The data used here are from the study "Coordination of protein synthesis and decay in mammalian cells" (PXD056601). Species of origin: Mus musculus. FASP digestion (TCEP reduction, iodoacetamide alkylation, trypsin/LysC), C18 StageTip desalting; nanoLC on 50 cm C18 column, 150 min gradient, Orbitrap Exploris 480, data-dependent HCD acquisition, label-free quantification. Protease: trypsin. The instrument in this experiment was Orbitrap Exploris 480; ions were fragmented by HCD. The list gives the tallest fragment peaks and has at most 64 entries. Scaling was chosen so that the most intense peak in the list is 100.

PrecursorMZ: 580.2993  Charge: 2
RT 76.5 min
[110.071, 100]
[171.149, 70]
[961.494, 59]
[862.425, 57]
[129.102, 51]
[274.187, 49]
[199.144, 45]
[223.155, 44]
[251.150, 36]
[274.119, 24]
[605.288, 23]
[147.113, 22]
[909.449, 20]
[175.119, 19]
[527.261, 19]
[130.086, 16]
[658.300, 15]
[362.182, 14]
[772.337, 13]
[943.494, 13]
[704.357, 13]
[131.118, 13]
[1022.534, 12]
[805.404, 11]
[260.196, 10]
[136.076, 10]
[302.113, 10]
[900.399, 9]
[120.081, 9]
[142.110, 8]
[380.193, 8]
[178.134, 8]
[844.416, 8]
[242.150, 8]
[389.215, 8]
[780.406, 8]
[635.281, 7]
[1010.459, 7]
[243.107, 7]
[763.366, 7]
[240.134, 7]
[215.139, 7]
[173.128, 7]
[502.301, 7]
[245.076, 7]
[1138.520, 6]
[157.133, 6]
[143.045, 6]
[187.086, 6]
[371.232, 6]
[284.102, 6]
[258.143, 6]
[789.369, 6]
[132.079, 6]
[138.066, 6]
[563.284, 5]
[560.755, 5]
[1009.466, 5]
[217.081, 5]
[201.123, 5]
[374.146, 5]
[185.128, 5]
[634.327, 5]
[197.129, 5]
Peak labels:
110.071: immonium H
129.102: y_1-H2O+
223.155: a_2+
251.150: b_2+
147.113: y_1+
909.449: y_7+
527.261: b_4+
130.086: y_1-NH3+
658.300: b_5+
362.182: b_3-H2O+
772.337: b_6+
1022.534: y_8+
260.196: y_2+
900.399: b_7+
120.081: immonium F
380.193: b_3+
780.406: y_6+
502.301: y_4+
371.232: y_3-NH3+
374.146: internal MNQ
Best match: HLEFMNQLK
Confidence: 0.99
Mods: none
Molecular formula: C52H82N14O14S
Intensity explained: 41%
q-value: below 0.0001
Taxon: Mus musculus